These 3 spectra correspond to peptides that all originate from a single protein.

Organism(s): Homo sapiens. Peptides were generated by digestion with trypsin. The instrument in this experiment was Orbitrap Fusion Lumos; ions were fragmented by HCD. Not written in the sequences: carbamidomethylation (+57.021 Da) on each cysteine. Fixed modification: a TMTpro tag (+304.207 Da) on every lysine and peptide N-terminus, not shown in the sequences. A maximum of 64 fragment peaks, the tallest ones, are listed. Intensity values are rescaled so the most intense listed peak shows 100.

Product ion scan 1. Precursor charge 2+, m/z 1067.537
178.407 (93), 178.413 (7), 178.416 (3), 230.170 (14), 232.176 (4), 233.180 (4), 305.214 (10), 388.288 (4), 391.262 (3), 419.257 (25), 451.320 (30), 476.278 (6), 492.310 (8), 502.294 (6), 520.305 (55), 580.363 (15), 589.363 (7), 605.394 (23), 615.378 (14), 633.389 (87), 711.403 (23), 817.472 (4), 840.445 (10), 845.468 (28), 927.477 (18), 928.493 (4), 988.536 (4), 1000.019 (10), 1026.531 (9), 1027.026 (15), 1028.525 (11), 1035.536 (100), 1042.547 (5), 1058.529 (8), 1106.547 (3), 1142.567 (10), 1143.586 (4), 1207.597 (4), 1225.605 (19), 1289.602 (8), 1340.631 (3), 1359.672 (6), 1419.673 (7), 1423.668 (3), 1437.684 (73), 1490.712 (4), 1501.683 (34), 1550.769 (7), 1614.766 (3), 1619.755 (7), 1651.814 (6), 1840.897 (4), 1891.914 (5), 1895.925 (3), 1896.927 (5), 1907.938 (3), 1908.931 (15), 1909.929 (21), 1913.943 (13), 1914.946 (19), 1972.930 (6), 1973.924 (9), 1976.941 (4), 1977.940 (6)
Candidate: NTLPDM[Oxidation]NTSEMEK
Assignment confidence: very high
Peak labels: intact tag 305.214 | a1 391.262 | b1 419.257 | y1 451.320 | a2 492.310 | b2-H2O 502.294 | b2 520.305 | y2 580.363 | a3 605.394 | b3-H2O 615.378 | b3 633.389 | y3 711.403 | a5 817.472 | y4 840.445 | b5 845.468 | y5 927.477 | y6 1028.525 | prec-CH4SO++ 1035.536 | b7-CH4SO 1042.547 | prec-H2O++ 1058.529 | b7 1106.547 | y7 1142.567 | b8 1207.597 | y8-CH4SO 1225.605 | y8 1289.602 | y9-CH4SO 1340.631 | b10-CH4SO 1359.672 | b10 1423.668 | y10-CH4SO 1437.684 | b11-CH4SO 1490.712 | y10 1501.683 | y11-CH4SO 1550.769 | y11 1614.766 | b12-CH4SO 1619.755 | y12-CH4SO 1651.814

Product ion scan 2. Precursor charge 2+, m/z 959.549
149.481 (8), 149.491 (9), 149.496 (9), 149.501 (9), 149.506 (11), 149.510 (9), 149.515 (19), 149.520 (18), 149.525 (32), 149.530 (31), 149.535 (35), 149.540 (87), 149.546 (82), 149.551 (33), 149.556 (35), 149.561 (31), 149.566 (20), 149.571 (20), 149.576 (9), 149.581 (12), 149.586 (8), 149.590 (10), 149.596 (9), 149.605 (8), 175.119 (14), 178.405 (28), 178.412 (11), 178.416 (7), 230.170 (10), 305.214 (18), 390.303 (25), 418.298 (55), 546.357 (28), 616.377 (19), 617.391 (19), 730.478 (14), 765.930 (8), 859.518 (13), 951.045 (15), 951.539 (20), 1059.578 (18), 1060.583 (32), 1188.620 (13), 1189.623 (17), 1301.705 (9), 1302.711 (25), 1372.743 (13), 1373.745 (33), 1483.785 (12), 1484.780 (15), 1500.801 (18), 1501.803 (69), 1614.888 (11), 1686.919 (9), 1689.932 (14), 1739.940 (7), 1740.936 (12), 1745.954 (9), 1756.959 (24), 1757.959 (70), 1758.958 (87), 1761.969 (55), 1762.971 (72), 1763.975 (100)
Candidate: IQALESNLENLLTR
Assignment confidence: very high
Peak labels: y1 175.119 | intact tag 305.214 | a1 390.303 | b1 418.298 | b2 546.357 | y5 616.377 | b3 617.391 | b4 730.478 | b5 859.518 | y9 1059.578 | y10 1188.620 | y10 iso1 1189.623 | y11 1301.705 | b9 1302.711 | y12 1372.743 | y13-NH3 1483.785 | y13-NH3 iso1 1484.780 | y13 1500.801

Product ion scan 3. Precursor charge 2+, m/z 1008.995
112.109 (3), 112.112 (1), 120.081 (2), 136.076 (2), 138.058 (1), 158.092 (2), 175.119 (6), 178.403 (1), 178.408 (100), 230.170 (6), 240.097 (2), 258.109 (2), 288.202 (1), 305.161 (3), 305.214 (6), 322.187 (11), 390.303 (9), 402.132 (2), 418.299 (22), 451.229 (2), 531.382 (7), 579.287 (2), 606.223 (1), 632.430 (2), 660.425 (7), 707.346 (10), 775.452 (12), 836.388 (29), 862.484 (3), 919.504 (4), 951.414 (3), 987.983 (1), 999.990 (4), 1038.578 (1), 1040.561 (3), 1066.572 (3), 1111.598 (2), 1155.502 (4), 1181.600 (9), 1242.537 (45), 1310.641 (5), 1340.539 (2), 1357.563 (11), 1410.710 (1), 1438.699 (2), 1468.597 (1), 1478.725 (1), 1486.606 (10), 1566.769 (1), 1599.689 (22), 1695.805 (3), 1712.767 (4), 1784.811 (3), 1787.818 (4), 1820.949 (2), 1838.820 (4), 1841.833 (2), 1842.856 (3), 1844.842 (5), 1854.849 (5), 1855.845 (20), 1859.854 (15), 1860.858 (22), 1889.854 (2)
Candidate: ILEDSGFDEQQEFR
Assignment confidence: very high
Peak labels: imm(F) 120.081 | y1-NH3 158.092 | y1 175.119 | int(EQ-H2O) 240.097 | int(EQ) 258.109 | y2-NH3 305.161 | intact tag 305.214 | y2 322.187 | a1 390.303 | b1 418.299 | y3 451.229 | b2 531.382 | y4 579.287 | a3 632.430 | b3 660.425 | y5 707.346 | b4 775.452 | y6 836.388 | b5 862.484 | b6 919.504 | y7 951.414 | prec-H2O++ 999.990 | a7 1038.578 | b7 1066.572 | y9 1155.502 | b8 1181.600 | y10 1242.537 | b9 1310.641 | y11-NH3 1340.539 | y11 1357.563 | a10 1410.710 | b10 1438.699 | y12-H2O 1468.597 | y12 1486.606 | b11 1566.769 | y13 1599.689 | b12 1695.805 | b13 1842.856

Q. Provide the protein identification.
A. TBC1 domain family member 4 (TBC1D4, O60343).

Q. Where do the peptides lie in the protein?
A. ILEDSGFDEQQEFR (300-313), NTLPDMNTSEMEK (1146-1158), IQALESNLENLLTR (1227-1240).

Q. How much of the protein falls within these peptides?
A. Residues covered: 41; residues in the protein: 1298; coverage: 3%.